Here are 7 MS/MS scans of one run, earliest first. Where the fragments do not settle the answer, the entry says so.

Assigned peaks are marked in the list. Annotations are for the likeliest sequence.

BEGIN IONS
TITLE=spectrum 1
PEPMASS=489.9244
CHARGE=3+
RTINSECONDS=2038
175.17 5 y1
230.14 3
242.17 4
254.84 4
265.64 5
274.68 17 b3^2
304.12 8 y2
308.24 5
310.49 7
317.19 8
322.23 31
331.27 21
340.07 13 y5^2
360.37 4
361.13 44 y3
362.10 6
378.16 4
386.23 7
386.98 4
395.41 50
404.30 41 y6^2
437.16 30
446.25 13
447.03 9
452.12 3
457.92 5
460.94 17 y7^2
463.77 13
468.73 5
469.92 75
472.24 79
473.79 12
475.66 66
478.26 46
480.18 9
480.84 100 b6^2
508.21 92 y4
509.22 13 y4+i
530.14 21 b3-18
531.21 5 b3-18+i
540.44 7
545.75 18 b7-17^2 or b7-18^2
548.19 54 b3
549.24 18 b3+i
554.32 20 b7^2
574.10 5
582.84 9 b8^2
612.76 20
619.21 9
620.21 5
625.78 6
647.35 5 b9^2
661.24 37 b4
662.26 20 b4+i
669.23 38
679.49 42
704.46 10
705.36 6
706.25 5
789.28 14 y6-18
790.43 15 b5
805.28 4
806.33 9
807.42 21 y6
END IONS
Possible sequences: {"[TMT6plex]-C[Carbamidomethyl]ASIQ[Deamidated]K[Acetyl]FGER": 0.90}
Intensity explained: 47%
Residues the ladder does not order: C1-S3

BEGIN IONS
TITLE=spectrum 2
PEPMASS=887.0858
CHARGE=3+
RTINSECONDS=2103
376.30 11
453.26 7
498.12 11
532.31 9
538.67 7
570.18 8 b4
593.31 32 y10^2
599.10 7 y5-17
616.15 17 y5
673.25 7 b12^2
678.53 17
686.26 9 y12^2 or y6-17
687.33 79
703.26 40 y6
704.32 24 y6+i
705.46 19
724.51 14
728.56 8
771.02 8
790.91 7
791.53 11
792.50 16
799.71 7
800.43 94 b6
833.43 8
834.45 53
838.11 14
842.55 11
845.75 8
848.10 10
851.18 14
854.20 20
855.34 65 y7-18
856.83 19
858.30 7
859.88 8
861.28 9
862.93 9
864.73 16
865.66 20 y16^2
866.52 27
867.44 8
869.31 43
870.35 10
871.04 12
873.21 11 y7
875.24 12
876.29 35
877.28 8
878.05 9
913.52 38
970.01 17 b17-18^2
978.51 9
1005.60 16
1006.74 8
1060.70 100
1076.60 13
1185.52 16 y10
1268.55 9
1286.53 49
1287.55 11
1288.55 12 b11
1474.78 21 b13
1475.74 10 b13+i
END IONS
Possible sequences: {"[TMT6plex]-GLGLDDEGSSQGEPQSK[Acetyl]SPQESR": 0.55, "none of these": 0.45}

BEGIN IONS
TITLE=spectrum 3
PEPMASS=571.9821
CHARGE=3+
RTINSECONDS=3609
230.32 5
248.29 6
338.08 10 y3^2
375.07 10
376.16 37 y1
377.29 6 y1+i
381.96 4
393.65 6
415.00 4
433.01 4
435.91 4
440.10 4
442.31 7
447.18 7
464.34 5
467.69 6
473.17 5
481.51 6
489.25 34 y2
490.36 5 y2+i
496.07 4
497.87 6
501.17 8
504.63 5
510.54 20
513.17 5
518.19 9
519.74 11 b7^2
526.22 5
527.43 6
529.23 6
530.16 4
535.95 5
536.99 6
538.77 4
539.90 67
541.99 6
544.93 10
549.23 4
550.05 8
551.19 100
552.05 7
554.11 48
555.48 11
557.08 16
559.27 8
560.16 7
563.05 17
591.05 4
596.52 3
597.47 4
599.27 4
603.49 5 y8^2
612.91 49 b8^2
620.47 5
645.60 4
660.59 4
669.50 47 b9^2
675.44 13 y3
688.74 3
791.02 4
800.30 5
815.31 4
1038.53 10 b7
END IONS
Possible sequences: {"[TMT6plex]-YDTDGSK[Acetyl]WIK[TMT6plex] isolated at M+1": 0.95}
Intensity explained: 30%
Residues the ladder does not order: Y1-D2, T3-K7

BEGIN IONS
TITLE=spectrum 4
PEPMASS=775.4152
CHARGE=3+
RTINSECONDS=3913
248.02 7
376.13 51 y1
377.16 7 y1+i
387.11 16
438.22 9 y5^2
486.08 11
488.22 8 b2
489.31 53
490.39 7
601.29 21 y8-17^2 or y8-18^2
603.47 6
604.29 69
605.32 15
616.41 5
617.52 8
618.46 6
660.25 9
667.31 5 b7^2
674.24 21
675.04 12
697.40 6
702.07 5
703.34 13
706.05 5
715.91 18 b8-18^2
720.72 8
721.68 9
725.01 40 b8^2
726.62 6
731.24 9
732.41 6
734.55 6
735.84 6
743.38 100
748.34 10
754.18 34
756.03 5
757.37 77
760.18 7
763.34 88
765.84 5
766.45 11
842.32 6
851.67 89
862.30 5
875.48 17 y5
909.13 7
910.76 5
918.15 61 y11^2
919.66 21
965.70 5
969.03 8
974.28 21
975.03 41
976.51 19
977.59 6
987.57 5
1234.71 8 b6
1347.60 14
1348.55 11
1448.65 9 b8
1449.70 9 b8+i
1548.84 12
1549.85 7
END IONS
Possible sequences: {"[TMT6plex]-EEEK[TMT6plex]MEVDEAEK[Acetyl]K[TMT6plex] isolated at M+1": 0.95}
Intensity explained: 22%
Residues the ladder does not order: E1-E2, E3-E6, E9-K12

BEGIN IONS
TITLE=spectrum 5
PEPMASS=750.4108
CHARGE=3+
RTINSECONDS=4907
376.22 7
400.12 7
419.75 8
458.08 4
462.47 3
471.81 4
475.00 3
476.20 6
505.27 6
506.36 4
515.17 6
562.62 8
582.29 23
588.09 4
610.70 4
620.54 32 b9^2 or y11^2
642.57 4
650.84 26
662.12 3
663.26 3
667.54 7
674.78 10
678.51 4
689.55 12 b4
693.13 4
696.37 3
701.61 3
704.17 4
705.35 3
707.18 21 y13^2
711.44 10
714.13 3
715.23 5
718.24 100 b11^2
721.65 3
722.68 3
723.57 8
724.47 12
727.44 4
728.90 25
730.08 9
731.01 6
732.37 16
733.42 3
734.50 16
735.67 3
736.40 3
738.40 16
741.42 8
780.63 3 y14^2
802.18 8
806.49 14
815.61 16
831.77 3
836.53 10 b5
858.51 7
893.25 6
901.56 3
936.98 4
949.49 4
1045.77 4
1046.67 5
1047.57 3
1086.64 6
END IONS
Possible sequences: {"[TMT6plex]-QTVMFTATMPPAVERLAR isolated at M+1": 0.25, "none of these": 0.75}

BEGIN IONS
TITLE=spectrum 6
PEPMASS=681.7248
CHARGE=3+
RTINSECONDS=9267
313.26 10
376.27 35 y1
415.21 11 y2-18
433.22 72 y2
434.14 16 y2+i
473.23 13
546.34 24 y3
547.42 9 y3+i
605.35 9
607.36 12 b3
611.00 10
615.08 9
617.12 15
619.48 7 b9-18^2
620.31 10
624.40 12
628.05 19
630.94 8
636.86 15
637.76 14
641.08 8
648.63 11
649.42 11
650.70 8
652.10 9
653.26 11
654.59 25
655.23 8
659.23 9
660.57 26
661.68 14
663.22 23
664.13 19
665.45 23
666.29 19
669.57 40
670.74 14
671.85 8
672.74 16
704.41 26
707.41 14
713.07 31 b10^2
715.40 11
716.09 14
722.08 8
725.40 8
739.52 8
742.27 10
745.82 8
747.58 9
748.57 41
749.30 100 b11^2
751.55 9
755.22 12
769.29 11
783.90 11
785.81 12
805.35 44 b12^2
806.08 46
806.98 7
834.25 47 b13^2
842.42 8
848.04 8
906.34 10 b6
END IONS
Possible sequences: {"[TMT6plex]-TFESLVDFSK[Acetyl]ALGK[TMT6plex] isolated at M+1": 0.99}
Intensity explained: 37%
Residues the ladder does not order: T1-E3, S4-V6, D7-K10

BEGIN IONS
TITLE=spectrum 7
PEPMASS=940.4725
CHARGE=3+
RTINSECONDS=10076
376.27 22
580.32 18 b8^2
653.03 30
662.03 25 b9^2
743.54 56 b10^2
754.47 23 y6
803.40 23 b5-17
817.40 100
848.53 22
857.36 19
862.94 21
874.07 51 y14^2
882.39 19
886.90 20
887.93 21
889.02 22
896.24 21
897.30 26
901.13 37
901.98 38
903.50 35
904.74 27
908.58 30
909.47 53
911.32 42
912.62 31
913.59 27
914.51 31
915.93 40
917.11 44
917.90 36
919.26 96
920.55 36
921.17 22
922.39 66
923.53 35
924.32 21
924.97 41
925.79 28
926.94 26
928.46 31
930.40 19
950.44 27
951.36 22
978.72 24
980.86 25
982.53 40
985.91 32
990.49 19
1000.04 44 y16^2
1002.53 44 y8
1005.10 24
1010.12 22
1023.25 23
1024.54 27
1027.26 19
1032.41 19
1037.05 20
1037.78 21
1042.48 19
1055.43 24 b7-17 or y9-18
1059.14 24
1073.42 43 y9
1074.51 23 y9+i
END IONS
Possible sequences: {"[TMT6plex]-LQEGYDHSYYFIATFITDHIR isolated at M+1": 0.85, "none of these": 0.15}
Intensity explained: 19%
Residues the ladder does not order: L1-Y5, D6-H7, F11-I12, T14-F15, I16-R21

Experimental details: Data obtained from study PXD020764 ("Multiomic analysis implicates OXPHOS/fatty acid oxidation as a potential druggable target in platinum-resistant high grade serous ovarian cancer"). The sample was prepared from Homo sapiens. Cell lysates digested, acetyl-lysine peptides enriched with an antibody, TMT-10plex labelled with a pooled bridge channel, analysed by LC-MS/MS on an Orbitrap Fusion. Sample conditions: material: cells; health: high grade serous ovarian cancer; extract: acetyl-lysine peptide enrichment (acetylome); multiplexed conditions: cell line pairs (platinum-sensitive and resistant), carboplatin 8 h, 24 h or vehicle, plus bridge channel. Cleavage enzyme: trypsin. Mass spectrometer Orbitrap Fusion, fragmentation CID. Fragment tolerance: 0.5 m/z.